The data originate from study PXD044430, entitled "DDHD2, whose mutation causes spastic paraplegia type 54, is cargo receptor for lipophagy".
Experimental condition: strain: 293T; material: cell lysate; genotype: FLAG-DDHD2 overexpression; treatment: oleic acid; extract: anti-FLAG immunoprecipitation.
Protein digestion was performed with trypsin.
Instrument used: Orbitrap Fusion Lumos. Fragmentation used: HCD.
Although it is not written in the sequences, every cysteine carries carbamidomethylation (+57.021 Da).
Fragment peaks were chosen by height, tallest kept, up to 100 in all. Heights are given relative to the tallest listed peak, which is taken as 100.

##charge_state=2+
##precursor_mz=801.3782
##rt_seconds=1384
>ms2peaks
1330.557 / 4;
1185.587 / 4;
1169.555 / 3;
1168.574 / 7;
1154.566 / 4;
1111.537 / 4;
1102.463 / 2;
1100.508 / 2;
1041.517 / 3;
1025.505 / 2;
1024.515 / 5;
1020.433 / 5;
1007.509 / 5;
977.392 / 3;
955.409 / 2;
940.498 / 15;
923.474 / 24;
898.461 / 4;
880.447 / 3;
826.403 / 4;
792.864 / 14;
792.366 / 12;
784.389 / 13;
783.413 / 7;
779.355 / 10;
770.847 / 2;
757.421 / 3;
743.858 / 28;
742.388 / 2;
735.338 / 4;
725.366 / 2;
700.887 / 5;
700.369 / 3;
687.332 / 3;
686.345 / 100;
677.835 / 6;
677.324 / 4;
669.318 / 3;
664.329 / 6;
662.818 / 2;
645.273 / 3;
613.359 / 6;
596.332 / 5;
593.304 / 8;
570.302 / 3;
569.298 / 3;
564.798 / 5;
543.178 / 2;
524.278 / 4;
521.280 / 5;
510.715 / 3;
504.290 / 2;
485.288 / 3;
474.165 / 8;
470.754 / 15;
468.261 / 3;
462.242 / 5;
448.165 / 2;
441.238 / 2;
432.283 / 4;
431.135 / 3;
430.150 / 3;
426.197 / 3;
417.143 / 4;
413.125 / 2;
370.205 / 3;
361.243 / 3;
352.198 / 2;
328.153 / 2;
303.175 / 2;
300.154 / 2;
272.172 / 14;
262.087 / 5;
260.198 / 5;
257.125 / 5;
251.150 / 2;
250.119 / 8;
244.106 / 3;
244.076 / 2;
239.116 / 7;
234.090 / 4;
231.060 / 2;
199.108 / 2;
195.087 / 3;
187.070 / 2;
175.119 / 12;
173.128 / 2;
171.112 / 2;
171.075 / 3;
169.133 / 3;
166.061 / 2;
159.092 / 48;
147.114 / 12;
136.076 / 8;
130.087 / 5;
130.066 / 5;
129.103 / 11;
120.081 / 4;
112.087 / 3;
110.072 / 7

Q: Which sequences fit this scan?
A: DDWGSTPTEQGRPR
Probability correct: 90%

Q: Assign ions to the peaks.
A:
imm(R-NH3)	112.087
imm(W)	159.092
int. TP-CO	171.112
y1+	175.119
int. TP	199.108
b2+	231.060
int. WG	244.106
y2+	272.172
int. TPT	300.154
int. PTE	328.153
b3+	417.143
y8-NH3++	462.242
y4-NH3+	468.261
y8++	470.754
b4+	474.165
y4+	485.288
y9++	521.280
b5-H2O+	543.178
y10++	564.798
y11++	593.304
y5-NH3+	596.332
y5+	613.359
y12-H2O++	677.324
y12-NH3++	677.835
y12++	686.345
y6-NH3+	725.366
y13-NH3++	735.338
y6+	742.388
y13++	743.858
prec-H2O++	792.366
prec-NH3++	792.864
y7-NH3+	826.403
y8-NH3+	923.474
y8+	940.498
y9-NH3+	1024.515
y10-NH3+	1111.537
y11-NH3+	1168.574
y11+	1185.587
b12+	1330.557

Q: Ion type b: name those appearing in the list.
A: b2, b3, b4 and b12.

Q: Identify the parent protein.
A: Triacylglycerol hydrolase DDHD2 (DDHD2, O94830), residues 179 to 192.